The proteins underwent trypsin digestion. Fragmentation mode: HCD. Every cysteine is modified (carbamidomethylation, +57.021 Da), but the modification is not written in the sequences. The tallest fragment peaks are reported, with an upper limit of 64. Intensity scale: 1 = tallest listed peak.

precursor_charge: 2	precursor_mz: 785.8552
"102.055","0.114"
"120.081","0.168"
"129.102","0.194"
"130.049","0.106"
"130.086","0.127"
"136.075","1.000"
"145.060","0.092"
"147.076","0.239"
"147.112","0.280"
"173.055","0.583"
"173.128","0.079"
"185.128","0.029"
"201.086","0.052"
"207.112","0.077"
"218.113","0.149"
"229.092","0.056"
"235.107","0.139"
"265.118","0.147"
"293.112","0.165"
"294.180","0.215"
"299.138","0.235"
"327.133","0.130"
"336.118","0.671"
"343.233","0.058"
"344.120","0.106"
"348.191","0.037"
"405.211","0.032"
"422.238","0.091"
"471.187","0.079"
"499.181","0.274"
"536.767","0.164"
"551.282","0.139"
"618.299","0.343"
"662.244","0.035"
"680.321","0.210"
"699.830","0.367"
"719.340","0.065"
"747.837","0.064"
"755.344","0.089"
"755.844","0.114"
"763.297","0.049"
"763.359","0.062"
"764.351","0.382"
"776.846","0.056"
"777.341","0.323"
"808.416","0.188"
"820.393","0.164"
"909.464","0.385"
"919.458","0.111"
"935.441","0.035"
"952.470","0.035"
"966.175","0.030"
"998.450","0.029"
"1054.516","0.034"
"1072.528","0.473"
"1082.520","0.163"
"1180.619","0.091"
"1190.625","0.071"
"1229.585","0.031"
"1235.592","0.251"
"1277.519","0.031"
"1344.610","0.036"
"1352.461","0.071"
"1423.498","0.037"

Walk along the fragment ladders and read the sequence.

The precursor ion (m/z 785.8552, charge 2+) has a neutral mass of 1569.696 Da.

We read the y series from the C-terminus, starting from water plus a proton (19.018):
y1 147.112: +128.094 = K
y2 294.180: +147.068 = F
y3 422.238: +128.058 = Q
y4 551.282: +129.044 = E
y5 680.321: +129.039 = E
y6 808.416: +128.095 = K
y7 909.464: +101.048 = T
y8 1072.528: +163.064 = Y
y9 1235.592: +163.064 = Y
Remainder from the last y ion to MH+: 335.11 = a stretch that the mass alone does not identify

b ladder from the N-terminus, baseline proton = 1.007:
b? 173.055: +172.048 = a gap that may be D + G (this step gives no order)
b? 336.118: +163.063 = Y
b? 499.181: +163.063 = Y
b? 662.244: +163.063 = Y
b? 763.297: +101.053 = T
b? 1277.519: +514.222 = a stretch that the mass alone does not identify
Final b -> MH+ less water: 275.17 = a gap that may be F + K (this step gives no order)

Combined: <172.048>YYYTKEEQFK. These steps give only the mass of each gap.

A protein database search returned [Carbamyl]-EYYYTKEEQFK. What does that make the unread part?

172.048 Da is [Carbamyl]-E, whose residues add up to 172.048.
Calculated mass 1569.699 Da; observed 1569.696 Da.

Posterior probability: 99%
Labelled peaks:
- 102.055: imm E
- 120.081: imm F
- 129.102: y1-H2O
- 130.086: y1-NH3
- 136.075: imm Y
- 145.060: a1
- 147.112: y1
- 173.055: b1
- 265.118: internal-YT
- 294.180: y2
- 299.138: internal-YY-CO
- 327.133: internal-YY
- 336.118: b2
- 405.211: y3-NH3
- 422.238: y3
- 471.187: a3
- 499.181: b3
- 536.767: y8++
- 551.282: y4
- 618.299: y9++
- 662.244: b4
- 680.321: y5
- 699.830: y10++
- 763.297: b5
- 776.846: prec-H2O++
- 777.341: prec-NH3++
- 808.416: y6
- 909.464: y7
- 1054.516: y8-H2O
- 1072.528: y8
- 1235.592: y9
- 1277.519: b9